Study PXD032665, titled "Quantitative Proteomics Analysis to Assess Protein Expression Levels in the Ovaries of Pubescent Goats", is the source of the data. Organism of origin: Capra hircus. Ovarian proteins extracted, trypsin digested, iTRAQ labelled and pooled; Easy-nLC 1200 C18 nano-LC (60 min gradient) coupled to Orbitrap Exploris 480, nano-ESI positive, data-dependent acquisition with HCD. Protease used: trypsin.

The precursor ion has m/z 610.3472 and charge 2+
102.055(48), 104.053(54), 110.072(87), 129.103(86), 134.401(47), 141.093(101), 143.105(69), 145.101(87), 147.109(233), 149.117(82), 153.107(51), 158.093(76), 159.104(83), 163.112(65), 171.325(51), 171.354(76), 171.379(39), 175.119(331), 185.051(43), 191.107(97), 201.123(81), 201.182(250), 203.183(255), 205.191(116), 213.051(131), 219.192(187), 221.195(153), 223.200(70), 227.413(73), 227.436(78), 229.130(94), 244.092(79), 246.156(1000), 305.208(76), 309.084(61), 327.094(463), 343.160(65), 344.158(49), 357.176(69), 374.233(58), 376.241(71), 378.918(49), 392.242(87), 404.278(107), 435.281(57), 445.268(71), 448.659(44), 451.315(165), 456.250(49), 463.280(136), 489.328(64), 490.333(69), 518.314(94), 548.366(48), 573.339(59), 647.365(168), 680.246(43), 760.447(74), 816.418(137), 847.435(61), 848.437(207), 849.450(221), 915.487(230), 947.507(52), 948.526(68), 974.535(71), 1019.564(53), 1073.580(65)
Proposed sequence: [+304.2054]-VNELVDAR
P(correct): 98%
Modifications: an iTRAQ 8-plex tag on the N-terminus; Molecular formula: C45[13C]7H90N15[15N]O17; Calculated monoisotopic mass: 1218.6875 Da; Precursor error: -6.3 ppm; Neutral mass: 1218.680 Da; Stretches of unproven order: V5-D6
Marked peaks:
* 102.055 = imm E
* 158.093 = y1-NH3
* 175.119 = y1
* 229.130 = y2-NH3
* 246.156 = y2
* 344.158 = y3-NH3
* 357.176 = internal-NEL
* 404.278 = b1
* 490.333 = a2
* 518.314 = b2
* 573.339 = y5
* 647.365 = b3
* 760.447 = b4
* 816.418 = y7
* 974.535 = b6